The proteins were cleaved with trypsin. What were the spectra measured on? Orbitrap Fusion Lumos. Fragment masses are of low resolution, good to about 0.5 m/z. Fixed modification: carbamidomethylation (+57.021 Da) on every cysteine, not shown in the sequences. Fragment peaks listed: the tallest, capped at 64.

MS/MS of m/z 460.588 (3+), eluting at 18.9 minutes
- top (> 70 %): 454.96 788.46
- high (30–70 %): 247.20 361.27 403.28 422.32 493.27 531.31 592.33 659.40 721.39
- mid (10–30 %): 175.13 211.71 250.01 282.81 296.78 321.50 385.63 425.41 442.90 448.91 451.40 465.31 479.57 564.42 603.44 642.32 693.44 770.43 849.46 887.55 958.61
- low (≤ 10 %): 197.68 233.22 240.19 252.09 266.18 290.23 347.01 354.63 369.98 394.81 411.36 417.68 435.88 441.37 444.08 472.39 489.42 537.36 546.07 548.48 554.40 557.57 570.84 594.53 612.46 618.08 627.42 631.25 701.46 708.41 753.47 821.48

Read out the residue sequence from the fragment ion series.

Precursor: m/z 460.588; charge: 3+; neutral mass: 1378.742 Da.

y series, reading in from the C-terminus, initial value water plus a proton (19.018):
y1 175.13: +156.11 = R
y2 290.23: +115.10 = D
y3 403.28: +113.05 = L/I
y4 531.31: +128.03 = K/Q
y5 659.40: +128.09 = K/Q
y6 788.46: +129.06 = E
y7 887.55: +99.09 = V
y8 958.61: +71.06 = A
Remainder from the last y ion to MH+: 421.14 = a gap, left open

b ladder, read from the N-terminal end, beginning with a proton (1.007):
b(n) 422.32: +421.31 = a gap, left open
b(n) 493.27: +70.95 = A
b(n) 592.33: +99.06 = V
b(n) 721.39: +129.06 = E
b(n) 849.46: +128.07 = K/Q

These singly charged ions give only part of the sequence: <gap 421.31>AVE(K/Q)(K/Q)LDR. L = Leu or Ile.

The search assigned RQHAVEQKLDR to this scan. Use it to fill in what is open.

- RQH: calculated 421.219, observed 421.31
Calculated mass 1378.743 Da; observed 1378.742 Da.

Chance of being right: 99%
Interpreted peaks: precursor-H2O+++ (454.96); y6 (788.46); b4 (493.27); y5 (659.40); b6 (721.39); b4++ (247.20); y4 (531.31); y3 (403.28); b3 (422.32); b5 (592.33); b6++ (361.27); b5++ or y7+++ (296.78); y7 (887.55); b10++ or y10-H2O++ (603.44); y6-H2O (770.43); b7 (849.46); b7++ (425.41); b3++ (211.71); y1 (175.13); y8 (958.61); a4 (465.31); y2 (290.23); y4++ (266.18); y6++ (394.81); b10-H2O++ (594.53); y10++ (612.46); b8++ (489.42); y9++ (548.48); b9++ (546.07)